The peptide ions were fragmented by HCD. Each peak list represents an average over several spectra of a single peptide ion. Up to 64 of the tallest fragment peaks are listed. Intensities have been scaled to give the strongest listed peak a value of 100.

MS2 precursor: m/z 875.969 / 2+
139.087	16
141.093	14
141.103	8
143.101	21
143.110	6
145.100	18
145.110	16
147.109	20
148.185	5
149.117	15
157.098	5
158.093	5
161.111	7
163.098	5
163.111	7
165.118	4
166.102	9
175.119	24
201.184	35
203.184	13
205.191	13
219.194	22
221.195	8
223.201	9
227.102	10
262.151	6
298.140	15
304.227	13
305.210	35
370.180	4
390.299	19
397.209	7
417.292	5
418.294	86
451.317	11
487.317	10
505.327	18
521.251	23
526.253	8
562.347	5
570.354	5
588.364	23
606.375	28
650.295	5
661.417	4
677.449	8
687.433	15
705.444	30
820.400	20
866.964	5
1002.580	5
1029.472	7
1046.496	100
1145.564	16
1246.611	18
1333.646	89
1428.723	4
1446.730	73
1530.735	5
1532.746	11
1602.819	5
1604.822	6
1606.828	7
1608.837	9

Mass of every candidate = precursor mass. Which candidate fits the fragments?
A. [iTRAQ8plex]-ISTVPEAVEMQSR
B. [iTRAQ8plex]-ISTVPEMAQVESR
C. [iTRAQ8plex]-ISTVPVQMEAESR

A, i.e. [iTRAQ8plex]-ISTVPEAVEMQSR.

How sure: confident
Fragment ions: y1 (175.119) | y2 (262.151) | y4 (521.251) | y5 (650.295) | y7 (820.400) | y9 (1046.496) | y10 (1145.564) | y11 (1246.611) | y12 (1333.646) | b1 (418.294) | b2 (505.327) | b3 (606.375) | b4 (705.444) | b7 (1002.580) | y1-NH3 (158.093) | y9-NH3 (1029.472) | b2-H2O (487.317) | b3-H2O (588.364) | b4-H2O (687.433) | a1 (390.299) | a4 (677.449) | p-H2O²⁺ (866.964) | int PE (227.102) | int PEA (298.140) | int VPEA (397.209) | int PEAVE (526.253) | cleaved tag (305.210)